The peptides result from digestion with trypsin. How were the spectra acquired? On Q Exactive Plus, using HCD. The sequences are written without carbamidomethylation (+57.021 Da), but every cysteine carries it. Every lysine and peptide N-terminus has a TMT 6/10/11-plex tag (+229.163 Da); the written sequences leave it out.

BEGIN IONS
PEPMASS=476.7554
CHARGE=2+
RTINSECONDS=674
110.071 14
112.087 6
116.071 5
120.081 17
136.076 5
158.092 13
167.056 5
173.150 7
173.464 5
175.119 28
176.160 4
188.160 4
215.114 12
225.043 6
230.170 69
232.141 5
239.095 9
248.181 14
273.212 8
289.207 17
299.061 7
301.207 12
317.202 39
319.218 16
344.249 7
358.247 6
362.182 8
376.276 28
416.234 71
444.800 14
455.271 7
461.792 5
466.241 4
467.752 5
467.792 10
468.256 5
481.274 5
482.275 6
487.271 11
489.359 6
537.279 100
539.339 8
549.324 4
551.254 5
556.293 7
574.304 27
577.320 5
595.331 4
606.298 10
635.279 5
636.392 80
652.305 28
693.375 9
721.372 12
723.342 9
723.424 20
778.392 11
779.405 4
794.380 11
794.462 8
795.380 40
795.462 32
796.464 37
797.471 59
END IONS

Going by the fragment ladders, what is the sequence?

For the precursor at m/z 476.7554 in charge state 2+, the neutral mass is 951.496 Da.

y ladder as read from the C-terminus, with water plus a proton (19.018) as the base:
y1 175.119: +156.101 = R
y2 232.141: +57.022 = G
y4 466.241: +234.100 = possibly A + Y, or F + S, or H + P (order not shown)
y5 537.279: +71.038 = A
y6 652.305: +115.026 = possibly D
Step from the last y ion to MH+: 300.20 = A with the terminal +229.16

b series, read from the N-terminus, beginning at a proton (1.007):
b1 301.207: +300.200 = A with the terminal +229.16
b2 416.234: +115.027 = possibly D
b3 487.271: +71.037 = A
b4 574.304: +87.033 = S
b5 721.372: +147.068 = F
b6 778.392: +57.020 = G
The whole peptide (MH+ - H2O) lies 156.10 above the last b ion, matching R

Partial sequence: A<gap 115.027>ASFGR.

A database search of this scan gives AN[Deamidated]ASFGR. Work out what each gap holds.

115.027: N[Deamidated], 115.027 by calculation
Whole peptide: calculated 951.498 Da, measured 951.496.

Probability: 99%
Peak assignments: 112.087 imm(R-NH3), 120.081 imm(F), 158.092 y1-NH3, 175.119 y1, 215.114 y2-NH3, 230.170 intact tag, 232.141 y2, 273.212 a1, 301.207 b1, 362.182 y3-NH3, 416.234 b2, 466.241 y4, 467.752 precursor-H2O^2, 468.256 precursor-H2O^2 13C, 487.271 b3, 537.279 y5, 556.293 b4-H2O, 574.304 b4, 635.279 y6-NH3, 652.305 y6, 693.375 a5, 721.372 b5, 778.392 b6